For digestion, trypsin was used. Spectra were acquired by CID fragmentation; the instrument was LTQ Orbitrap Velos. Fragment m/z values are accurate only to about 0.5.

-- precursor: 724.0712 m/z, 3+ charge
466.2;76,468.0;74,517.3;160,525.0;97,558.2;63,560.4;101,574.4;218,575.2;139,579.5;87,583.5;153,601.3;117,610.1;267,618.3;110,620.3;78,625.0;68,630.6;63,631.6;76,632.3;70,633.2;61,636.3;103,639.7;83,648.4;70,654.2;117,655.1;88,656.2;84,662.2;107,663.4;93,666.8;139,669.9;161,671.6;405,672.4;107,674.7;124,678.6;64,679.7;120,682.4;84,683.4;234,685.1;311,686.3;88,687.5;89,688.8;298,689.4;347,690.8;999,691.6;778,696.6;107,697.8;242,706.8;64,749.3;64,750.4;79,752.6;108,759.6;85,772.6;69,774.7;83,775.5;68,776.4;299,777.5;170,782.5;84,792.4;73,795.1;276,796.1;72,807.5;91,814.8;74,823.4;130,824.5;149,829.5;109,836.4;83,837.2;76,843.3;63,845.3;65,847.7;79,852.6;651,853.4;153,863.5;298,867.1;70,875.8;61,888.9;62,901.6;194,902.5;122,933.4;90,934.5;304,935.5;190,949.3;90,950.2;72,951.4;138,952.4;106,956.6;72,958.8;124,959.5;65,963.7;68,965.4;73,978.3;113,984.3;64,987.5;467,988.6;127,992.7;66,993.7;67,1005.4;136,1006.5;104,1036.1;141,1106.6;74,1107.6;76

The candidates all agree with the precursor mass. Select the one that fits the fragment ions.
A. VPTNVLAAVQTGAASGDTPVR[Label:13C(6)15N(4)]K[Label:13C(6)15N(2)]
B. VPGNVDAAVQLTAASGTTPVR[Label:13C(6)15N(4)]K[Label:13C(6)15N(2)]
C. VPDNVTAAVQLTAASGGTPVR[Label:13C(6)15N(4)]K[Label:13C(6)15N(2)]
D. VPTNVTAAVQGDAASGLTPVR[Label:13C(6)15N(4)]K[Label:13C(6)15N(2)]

B fits best. The number of matched b and y ions is 5 for A, 19 for B, 9 for C and 7 for D.

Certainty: 99%
Assigned peaks: y4+ (517.3), b12++ (583.5), y5+ (618.3), y13++ (674.7), b15++ (697.8), y15++ (759.6), y7+ (776.4), y7+ M+1 (777.5), y16++ (795.1), b9+ (823.4), y17++ (852.6), y8+ (863.5), y9+ (934.5), y9+ M+1 (935.5), b10+ (951.4), b10+ M+1 (952.4), y20++ (987.5), y10+ (1005.4), y10+ M+1 (1006.5), y21++ (1036.1), y11+ (1106.6)